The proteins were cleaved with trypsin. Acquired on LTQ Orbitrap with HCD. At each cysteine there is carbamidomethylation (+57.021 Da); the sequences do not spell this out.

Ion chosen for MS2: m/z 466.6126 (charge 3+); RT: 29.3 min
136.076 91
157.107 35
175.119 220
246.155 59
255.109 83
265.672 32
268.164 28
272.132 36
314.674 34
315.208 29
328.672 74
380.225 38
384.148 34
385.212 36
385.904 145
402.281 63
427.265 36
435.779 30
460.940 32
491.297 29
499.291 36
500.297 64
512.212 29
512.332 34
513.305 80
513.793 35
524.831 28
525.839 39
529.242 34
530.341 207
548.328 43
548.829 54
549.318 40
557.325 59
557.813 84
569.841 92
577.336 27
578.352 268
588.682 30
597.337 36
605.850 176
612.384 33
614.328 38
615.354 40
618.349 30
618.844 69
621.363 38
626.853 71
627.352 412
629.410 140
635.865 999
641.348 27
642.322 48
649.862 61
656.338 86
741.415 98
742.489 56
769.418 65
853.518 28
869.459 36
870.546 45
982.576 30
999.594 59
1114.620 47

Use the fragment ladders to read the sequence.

At charge 3+, a precursor m/z of 466.6126 gives a neutral mass of 1396.816 Da.

y series (read from the C-terminus; start 19.018, water plus a proton):
y1 175.119: +156.101 = R
y2 246.155: +71.036 = A
y3 402.281: +156.126 = K(+28.03)
y4 530.341: +128.060 = Q
y5 629.410: +99.069 = V
y6 742.489: +113.079 = L/I
y7 870.546: +128.057 = Q
y8 999.594: +129.048 = E
Interval from the last y ion to the full peptide (MH+): 398.23 = a gap, not read here

We read the b series from the N-terminus, starting from a proton (1.007):
b 656.338: +655.331 = a gap, not read here
b 769.418: +113.080 = L/I

So far the sequence reads <398.23>EQLVQK[Dimethyl]AR, with masses in place of the unread parts. Read L as L or I.

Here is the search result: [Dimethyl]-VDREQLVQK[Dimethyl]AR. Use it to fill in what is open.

[Dimethyl]-VDR weighs 398.228, for the gap of 398.23.
Peptide mass: 1396.815 Da (calculated).

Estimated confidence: 90%
Peak annotations: y_1-H2O at 157.107, y_1 at 175.119, y_2 at 246.155, y_4++ at 265.672, int(DR) at 272.132, y_5++ at 315.208, b_5++ at 328.672, b_6++ at 385.212, y_9+++ at 385.904, y_3 at 402.281, y_7-NH3++ at 427.265, y_7++ at 435.779, precursor-NH3+++ at 460.940, y_8-H2O++ at 491.297, y_8++ at 500.297, y_4-H2O at 512.332, y_4-NH3 at 513.305, y_4 at 530.341, y_9-NH3++ at 569.841, y_9++ at 578.352, y_5-NH3 at 612.384, y_10-H2O++ at 626.853, y_10-NH3++ at 627.352, y_5 at 629.410, y_10++ at 635.865, b_5 at 656.338, y_6 at 742.489, b_6 at 769.418, y_7-NH3 at 853.518, y_7 at 870.546, y_8-NH3 at 982.576, y_8 at 999.594